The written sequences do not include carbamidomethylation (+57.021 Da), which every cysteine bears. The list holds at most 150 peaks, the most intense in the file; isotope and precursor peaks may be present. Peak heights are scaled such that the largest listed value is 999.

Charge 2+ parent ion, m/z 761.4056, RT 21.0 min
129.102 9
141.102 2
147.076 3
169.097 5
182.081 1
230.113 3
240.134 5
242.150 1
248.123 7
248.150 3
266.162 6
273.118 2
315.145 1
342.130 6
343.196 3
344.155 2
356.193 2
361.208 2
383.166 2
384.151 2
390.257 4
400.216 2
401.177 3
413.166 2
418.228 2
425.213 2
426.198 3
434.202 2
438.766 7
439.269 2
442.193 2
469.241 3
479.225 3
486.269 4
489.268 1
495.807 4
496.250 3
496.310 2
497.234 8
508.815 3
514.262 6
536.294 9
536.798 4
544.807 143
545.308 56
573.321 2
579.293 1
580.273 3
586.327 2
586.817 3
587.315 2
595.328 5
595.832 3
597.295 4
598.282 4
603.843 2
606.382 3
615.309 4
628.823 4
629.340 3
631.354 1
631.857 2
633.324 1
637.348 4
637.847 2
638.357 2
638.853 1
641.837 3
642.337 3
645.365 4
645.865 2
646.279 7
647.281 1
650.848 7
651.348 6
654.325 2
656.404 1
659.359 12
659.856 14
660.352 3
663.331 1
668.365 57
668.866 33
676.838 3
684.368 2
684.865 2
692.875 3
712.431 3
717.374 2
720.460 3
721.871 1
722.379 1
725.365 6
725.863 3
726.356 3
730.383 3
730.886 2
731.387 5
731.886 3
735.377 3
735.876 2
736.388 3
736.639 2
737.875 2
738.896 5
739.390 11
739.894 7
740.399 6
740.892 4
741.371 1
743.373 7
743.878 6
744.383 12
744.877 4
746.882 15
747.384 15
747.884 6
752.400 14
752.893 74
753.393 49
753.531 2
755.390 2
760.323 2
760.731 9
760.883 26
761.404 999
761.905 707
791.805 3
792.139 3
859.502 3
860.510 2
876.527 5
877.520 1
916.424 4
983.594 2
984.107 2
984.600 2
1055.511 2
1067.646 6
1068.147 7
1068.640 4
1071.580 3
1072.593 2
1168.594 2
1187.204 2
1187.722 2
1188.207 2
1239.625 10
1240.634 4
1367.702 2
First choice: HKAIRRNPDTQW
How sure: 0.99
Competing matches: n/a
Precursor mass error: +0.4 ppm | Matched intensity: 82% | Bond coverage: 7 of 11 | Protein match: Large ribosomal subunit protein eL15 (RPL15, P61313) | Residues: 139-150
Ion assignments: 230.113 -> int TQ, 248.150 -> b2-H2O, 266.162 -> b2, 315.145 -> y2-H2O, 434.202 -> y3, 438.766 -> b7²⁺, 439.269 -> b7²⁺+i, 442.193 -> int PDTQ, 536.294 -> b9-NH3²⁺, 536.798 -> b9-NH3²⁺+i, 544.807 -> b9²⁺, 545.308 -> b9²⁺+i, 586.327 -> b10-H2O²⁺, 586.817 -> b10-NH3²⁺, 587.315 -> b10-NH3²⁺+i, 595.328 -> b10²⁺, 595.832 -> b10²⁺+i, 606.382 -> b5, 628.823 -> y10²⁺, 646.279 -> y5, 647.281 -> y5+i, 650.848 -> b11-NH3²⁺, 651.348 -> b11-NH3²⁺+i, 659.359 -> b11²⁺, 659.856 -> b11²⁺+i, 660.352 -> b11²⁺+2i, 684.368 -> y11-NH3²⁺, 684.865 -> y11-NH3²⁺+i, 692.875 -> y11²⁺, 752.400 -> prec-H2O²⁺, 752.893 -> prec-NH3²⁺, 753.393 -> prec-NH3²⁺+i, 761.404 -> prec²⁺, 761.905 -> prec²⁺+i, 859.502 -> b7-NH3, 860.510 -> b7-NH3+i, 876.527 -> b7, 916.424 -> y7, 1071.580 -> b9-NH3, 1072.593 -> b9-NH3+i, 1168.594 -> y9-NH3, 1239.625 -> y10-NH3, 1240.634 -> y10-NH3+i

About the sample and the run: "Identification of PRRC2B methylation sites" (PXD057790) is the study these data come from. Sample origin: Homo sapiens. Sample conditions: strain: HEK 293T; extract: chymotrypsin digest. Proteins were proteolysed with chymotrypsin. Instrument: Q Exactive (fragmentation by HCD).